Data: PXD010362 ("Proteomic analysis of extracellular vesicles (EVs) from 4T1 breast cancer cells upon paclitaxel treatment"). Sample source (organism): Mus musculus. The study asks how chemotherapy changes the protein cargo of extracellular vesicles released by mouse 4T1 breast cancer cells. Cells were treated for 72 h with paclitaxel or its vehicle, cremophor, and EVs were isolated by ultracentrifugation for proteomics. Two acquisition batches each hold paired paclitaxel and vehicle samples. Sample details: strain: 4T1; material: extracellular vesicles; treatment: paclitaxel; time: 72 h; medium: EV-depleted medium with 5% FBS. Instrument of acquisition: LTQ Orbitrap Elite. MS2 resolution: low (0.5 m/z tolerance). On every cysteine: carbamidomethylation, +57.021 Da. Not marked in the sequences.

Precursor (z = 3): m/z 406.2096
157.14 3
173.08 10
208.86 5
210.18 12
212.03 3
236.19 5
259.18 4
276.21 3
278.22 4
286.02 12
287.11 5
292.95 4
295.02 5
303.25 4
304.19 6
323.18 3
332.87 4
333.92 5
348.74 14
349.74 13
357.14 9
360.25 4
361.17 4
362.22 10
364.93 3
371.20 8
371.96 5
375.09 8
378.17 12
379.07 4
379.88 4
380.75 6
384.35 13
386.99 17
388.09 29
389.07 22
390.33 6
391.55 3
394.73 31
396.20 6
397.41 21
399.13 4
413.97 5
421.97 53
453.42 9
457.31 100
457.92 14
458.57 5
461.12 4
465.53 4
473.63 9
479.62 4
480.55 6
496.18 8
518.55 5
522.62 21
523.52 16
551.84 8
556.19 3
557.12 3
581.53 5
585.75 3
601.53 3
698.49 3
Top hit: no confident match